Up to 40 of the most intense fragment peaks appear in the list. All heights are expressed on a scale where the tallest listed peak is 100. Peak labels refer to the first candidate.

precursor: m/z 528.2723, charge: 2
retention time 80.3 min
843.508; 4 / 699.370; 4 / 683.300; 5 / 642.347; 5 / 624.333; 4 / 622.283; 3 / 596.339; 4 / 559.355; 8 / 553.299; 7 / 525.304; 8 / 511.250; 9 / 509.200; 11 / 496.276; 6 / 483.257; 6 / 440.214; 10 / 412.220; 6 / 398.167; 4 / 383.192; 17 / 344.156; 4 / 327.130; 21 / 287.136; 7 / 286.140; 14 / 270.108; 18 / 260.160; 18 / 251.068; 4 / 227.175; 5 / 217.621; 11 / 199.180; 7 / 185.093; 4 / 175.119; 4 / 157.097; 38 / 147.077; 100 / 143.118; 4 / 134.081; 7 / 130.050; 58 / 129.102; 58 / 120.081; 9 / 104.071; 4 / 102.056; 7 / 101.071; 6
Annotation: 147.077 is y1; 260.160 is y2; 642.347 is y5; 699.370 is y6; 157.097 is b2; 286.140 is b3; 511.250 is b6; 683.300 is b7; 130.050 is y1-NH3; 624.333 is y5-H2O; 129.102 is a2; 483.257 is a6; 199.180 is internal-LL-CO; 227.175 is internal-LL; 270.108 is internal-PD[+57.0215]; 327.130 is internal-GPD[+57.0215]; 383.192 is internal-PD[+57.0215]L; 398.167 is internal-AGPD[+57.0215]; 440.214 is internal-GPD[+57.0215]L; 496.276 is internal-PD[+57.0215]LL; 101.071 is imm. Q; 102.056 is imm. E
Match: GVEAGPD[+57.0215]LLQ, 90%
PTMs: carbamidomethylation on D7 | Monoisotopic mass: 1054.5295 Da | Explained intensity: 79% | Backbone bonds with an ion: 8 of 9 | Observed mass: 1054.530 Da

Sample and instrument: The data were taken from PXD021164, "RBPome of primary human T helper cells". The biological source of the sample is Homo sapiens. Experimental condition: material: CD4+ T helper cells (TH0 culture); treatment: UV crosslinking; extract: oligo-dT RNA interactome capture eluate, RNase treated. Proteins were digested with trypsin. The spectra come from Q Exactive HF, and fragmentation was by HCD.